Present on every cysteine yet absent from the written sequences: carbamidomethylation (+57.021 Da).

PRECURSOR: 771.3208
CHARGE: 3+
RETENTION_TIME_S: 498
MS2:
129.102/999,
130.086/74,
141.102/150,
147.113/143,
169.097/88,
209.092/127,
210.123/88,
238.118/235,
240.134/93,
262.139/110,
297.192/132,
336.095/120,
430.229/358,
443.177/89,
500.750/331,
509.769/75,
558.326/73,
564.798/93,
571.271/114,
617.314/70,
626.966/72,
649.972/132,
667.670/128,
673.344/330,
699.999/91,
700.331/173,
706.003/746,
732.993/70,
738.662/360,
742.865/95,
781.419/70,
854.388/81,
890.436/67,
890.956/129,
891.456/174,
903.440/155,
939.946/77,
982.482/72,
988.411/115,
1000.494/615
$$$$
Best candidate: S(+79.97)VS(+79.97)PAKS(+79.97)TGEKPSEEKPADK
Reliability: 75%
Alternative assignments: S(+79.97)VS(+79.97)PAKST(+79.97)GEKPSEEKPADK (20%)
The peaks do not settle the modification site.
Peak annotations (best match): 147.113 (y1), 262.139 (y2), 430.229 (y4), 558.326 (y5), 903.440 (y8), 1000.494 (y9), 500.750 (y9^2), 564.798 (y10^2), 939.946 (y17^2), 626.966 (y17^3), 129.102 (y1-H2O), 130.086 (y1-NH3), 982.482 (y9-H2O), 742.865 (y14-H3PO4^2), 890.956 (y17-H3PO4^2), 169.097 (b2-H3PO4), 336.095 (b3-H3PO4), 738.662 (precursor-H3PO4^3), 297.192 (int PAK), 443.177 (int PSEE), 571.271 (int PSEEK), 891.456 (y17-H3PO4^2 13C)

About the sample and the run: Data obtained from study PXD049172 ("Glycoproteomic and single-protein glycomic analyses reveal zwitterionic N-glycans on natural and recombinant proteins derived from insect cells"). Organisms in this study: Spodoptera frugiperda and Trichoplusia ni. Sf9 cells grown 4 days in plain IPL-41 medium, lysed in urea, reduced, alkylated and trypsin-digested; C18-SPE cleanup, then IP-HILIC (TSK-Amide 80) glycopeptide fractionation; data-dependent nanoLC-ESI-MS/MS on an Orbitrap Exploris 480. Conditions of this sample: strain: Sf9; material: whole cell lysate; medium: IPL-41 medium without additives; time: 4 days; extract: tryptic glycopeptides, IP-HILIC enriched; fraction: IP-HILIC fraction 35. The peptides come from proteins digested with trypsin. Run on Orbitrap Exploris 480.